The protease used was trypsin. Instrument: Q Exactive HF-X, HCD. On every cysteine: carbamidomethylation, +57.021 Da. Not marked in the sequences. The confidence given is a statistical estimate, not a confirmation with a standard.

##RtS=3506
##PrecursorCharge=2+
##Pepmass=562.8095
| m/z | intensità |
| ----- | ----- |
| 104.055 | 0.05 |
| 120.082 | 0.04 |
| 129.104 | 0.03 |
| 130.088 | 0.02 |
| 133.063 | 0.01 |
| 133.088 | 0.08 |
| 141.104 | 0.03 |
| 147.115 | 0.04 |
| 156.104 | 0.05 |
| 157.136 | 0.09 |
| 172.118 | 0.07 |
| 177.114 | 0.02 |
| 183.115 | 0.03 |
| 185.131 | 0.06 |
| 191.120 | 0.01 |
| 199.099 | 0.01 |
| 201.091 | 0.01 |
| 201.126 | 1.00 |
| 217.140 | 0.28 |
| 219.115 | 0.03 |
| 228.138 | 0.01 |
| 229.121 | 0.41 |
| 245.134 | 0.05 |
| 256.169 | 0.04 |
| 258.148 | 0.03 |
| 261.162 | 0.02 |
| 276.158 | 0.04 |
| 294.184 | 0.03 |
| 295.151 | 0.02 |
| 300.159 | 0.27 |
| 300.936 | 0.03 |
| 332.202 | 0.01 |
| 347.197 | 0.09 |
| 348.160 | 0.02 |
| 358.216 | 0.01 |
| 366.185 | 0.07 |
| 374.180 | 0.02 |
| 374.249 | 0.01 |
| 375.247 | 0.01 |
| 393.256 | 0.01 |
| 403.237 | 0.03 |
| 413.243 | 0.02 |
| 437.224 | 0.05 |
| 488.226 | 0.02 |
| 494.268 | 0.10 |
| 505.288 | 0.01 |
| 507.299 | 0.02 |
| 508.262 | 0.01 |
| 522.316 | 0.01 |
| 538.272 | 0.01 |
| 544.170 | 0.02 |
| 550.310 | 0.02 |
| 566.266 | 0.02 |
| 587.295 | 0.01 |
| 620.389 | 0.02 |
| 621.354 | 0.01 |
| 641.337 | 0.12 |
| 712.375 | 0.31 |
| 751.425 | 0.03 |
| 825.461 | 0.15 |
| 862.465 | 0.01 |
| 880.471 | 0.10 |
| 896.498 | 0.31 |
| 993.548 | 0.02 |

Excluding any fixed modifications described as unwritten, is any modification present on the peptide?
No, none.

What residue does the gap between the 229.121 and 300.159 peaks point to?
The difference is 71.038, which corresponds to alanine (A), residue mass 71.037.

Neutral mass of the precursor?
1123.604 Da, calculated as (m/z − 1.00728) × 2.

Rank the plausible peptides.
DIAIAFFAEK
ID confidence: 0.99
Also possible: -

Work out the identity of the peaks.
- a_2, 201.126
- b_2, 229.121
- y_8, 896.498
- y_6, 712.375
- b_3, 300.159
- y_7, 825.461
- y_5, 641.337
- y_4, 494.268
- y_3, 347.197
- int. IA-CO, 157.136
- int. AFF, 366.185
- int. IA, 185.131
- int. AFFA, 437.224
- y_2, 276.158
- y_1, 147.115
- int. AIA, 256.169
- imm(F), 120.082
- int. AF, 219.115
- y_2-H2O, 258.148
- y_1-H2O, 129.104
- int. AIAF, 403.237
- int. FAE, 348.160
- b_4, 413.243
- y_1-NH3, 130.088
- int. AF-CO, 191.120
- int. AE, 201.091
- int. IAF, 332.202
Probably co-isolated: MIEMLNVFK/2 at m/z 562.80, with b_2 245.134, y_2 294.184, b_3 374.180, y_3 393.256, y_4 507.299, y_6 751.425, y_7 880.471